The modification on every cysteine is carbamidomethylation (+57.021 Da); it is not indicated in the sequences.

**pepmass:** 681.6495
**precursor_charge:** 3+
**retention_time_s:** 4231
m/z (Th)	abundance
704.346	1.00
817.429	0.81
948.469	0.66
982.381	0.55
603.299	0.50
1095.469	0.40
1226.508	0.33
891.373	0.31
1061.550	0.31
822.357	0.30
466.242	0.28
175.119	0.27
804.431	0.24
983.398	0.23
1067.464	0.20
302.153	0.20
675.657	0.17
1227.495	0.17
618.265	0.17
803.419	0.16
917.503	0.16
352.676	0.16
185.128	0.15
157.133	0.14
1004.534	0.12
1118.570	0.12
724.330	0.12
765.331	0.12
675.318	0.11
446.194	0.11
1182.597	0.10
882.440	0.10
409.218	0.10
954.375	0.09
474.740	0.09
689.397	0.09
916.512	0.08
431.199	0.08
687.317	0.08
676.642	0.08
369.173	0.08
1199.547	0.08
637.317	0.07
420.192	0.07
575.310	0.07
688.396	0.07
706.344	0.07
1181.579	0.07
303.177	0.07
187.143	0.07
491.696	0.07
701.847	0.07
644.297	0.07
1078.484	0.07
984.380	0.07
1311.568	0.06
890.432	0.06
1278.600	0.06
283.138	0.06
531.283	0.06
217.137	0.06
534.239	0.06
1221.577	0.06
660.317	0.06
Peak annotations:
704.35 → y5
817.43 → y6
948.47 → y7
982.38 → b8
603.30 → y4
1095.47 → b9
1226.51 → b10
1061.55 → y8
822.36 → b7
466.24 → y3
175.12 → y1
302.15 → y4 2+
618.27 → b5
352.68 → y5 2+
765.33 → b6
409.22 → y6 2+
474.74 → y7 2+
687.32 → y5-NH3
303.18 → y2
491.70 → b8 2+
1278.60 → y10
531.28 → y8 2+
1221.58 → y9
Peptide call: MRSENFGCLMITHYQR
Estimated confidence: almost certain, 99%
PTMs: only the fixed ones | Calculated monoisotopic mass: 2041.9285 Da | Share of listed intensity explained: 60% | Bond coverage: 11 of 15 | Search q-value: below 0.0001 | Protein match: YurY (BATR1942_14270, A0ABN3ZCF9) | Location: 193-208 | Species: Bacillus atrophaeus
Further peaks fit a co-eluting peptide: GGEGGSIDLAETVR [z=2] - y5 575.31, y6 688.40, y7 803.42, y8 916.51

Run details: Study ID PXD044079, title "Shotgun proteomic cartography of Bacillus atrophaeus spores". Sample species: Bacillus atrophaeus ATCC 9372. Shotgun proteomics was used to catalogue the proteome of Bacillus atrophaeus spores, a biological indicator used to test decontamination procedures. Four spore protein samples were analysed. The enzyme used for digestion was trypsin. Run on Q Exactive HF.